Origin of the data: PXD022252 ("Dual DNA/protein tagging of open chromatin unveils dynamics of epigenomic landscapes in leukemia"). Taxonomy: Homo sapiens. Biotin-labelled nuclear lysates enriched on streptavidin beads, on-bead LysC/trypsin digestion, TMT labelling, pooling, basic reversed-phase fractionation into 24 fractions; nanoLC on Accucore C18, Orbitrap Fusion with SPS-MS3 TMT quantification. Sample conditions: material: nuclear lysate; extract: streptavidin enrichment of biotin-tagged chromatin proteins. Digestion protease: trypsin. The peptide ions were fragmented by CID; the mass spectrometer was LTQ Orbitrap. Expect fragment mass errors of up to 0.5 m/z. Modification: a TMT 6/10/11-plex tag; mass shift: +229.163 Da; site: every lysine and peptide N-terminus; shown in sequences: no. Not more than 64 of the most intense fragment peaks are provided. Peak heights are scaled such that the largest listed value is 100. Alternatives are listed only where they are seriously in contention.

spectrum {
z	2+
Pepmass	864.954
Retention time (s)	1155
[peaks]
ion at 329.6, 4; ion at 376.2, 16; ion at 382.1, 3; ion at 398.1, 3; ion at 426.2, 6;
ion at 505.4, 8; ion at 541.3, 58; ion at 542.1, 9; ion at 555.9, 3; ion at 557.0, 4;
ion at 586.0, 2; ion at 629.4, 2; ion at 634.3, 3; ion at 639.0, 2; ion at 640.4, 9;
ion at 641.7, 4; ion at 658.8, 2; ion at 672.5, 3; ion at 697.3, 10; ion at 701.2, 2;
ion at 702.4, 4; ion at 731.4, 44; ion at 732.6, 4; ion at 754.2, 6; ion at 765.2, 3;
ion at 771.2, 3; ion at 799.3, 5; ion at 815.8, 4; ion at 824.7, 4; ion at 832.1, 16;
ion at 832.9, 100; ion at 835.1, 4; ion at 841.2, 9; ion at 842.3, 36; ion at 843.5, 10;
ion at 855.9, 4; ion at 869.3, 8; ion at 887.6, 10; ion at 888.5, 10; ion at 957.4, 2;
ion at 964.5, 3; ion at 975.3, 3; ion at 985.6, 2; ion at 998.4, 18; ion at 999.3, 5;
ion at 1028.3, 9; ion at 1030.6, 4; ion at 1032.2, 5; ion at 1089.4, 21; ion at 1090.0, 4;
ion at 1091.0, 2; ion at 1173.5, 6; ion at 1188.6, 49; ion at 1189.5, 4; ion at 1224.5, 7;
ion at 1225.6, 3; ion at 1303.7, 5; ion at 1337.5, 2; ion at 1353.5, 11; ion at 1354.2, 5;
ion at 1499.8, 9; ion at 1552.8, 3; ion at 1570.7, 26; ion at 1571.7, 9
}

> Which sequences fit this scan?
PVDVGGDEPEEK, very strong

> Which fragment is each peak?
376.2 y1
398.1 a2
426.2 b2
505.4 y2
541.3 b3
542.1 b3 iso1
634.3 y3
640.4 b4
697.3 b5
731.4 y4
732.6 y4 iso1
754.2 b6
842.3 y5-H2O
843.5 y5-H2O iso1
855.9 p-H2O++
869.3 b7
957.4 y6-H2O
998.4 b8
999.3 b8 iso1
1089.4 y8
1188.6 y9
1189.5 y9 iso1
1224.5 b10
1225.6 b10 iso1
1303.7 y10
1353.5 b11